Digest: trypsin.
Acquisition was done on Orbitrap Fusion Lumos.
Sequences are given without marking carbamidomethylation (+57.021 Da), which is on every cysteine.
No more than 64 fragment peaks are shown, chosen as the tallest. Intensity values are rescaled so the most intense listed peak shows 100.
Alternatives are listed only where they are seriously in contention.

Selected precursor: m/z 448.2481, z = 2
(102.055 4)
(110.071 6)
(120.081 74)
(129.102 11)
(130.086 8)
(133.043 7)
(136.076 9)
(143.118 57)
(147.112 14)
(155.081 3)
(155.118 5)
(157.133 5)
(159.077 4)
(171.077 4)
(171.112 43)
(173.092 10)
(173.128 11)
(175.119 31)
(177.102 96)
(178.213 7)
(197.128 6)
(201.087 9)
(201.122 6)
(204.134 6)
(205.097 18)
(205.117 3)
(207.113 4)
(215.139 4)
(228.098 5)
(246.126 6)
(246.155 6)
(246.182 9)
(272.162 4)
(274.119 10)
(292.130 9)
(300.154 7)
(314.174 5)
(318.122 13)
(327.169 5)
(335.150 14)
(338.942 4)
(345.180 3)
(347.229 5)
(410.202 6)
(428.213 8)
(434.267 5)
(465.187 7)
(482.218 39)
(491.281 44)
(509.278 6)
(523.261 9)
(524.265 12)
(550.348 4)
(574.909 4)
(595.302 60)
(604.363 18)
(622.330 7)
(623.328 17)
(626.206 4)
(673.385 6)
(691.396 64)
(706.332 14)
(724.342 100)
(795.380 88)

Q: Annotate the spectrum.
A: 147.112 y1+ | 246.182 y2+ | 347.229 y3+ | 434.267 y4+ | 491.281 y5+ | 604.363 y6+ | 691.396 y7+ | 205.097 b2+ | 292.130 b3+ | 129.102 y1-H2O+ | 130.086 y1-NH3+ | 673.385 y7-H2O+ | 274.119 b3-H2O+ | 177.102 a2+ | 120.081 imm(F)

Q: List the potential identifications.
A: {"GFSLGSTVK": "firm, 99%"}

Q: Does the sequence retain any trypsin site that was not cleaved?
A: Missed sites: 0.

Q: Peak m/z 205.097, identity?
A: Identity of m/z 205.097: b2+ - the first 2 residues (GF), charge 1+.

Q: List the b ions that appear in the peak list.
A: b2 and b3.

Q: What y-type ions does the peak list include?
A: y1, y2, y3, y4, y5, y6 and y7.